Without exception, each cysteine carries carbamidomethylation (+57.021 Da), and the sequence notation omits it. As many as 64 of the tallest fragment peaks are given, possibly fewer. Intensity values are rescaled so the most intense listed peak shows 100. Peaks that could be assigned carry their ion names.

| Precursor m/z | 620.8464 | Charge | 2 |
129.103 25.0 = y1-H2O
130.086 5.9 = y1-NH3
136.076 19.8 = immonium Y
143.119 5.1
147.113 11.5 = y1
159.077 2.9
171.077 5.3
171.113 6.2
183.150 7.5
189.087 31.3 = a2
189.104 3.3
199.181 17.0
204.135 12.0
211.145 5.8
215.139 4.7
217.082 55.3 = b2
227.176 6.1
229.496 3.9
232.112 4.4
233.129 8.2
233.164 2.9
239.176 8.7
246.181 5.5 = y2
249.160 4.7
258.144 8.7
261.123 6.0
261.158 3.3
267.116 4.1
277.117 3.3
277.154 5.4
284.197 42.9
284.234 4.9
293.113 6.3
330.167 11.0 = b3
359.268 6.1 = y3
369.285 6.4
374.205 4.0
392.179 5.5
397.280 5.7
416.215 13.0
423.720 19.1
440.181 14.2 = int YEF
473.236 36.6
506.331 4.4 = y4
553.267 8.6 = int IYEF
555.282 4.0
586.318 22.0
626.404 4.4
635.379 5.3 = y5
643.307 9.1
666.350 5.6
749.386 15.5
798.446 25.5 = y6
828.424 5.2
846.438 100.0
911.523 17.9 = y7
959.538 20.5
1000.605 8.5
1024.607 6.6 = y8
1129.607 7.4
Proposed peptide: SEIIYEFIVK, probability 99%
PTMs: none | Precursor error: +2.5 ppm | Intensity explained: 34% | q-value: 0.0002 | Precursor neutral mass: 1239.678 Da

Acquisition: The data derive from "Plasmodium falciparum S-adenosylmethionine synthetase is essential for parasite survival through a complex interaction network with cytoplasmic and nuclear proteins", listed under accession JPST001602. Conditions of this sample: organism: Plasmodium falciparum; strain: NF54; extract: streptavidin pull-down of biotinylated proteins; method: nanoLC-MS/MS Orbitrap Exploris 480 DDA positive mode. The peptides result from digestion with trypsin. Ions fragmented via HCD.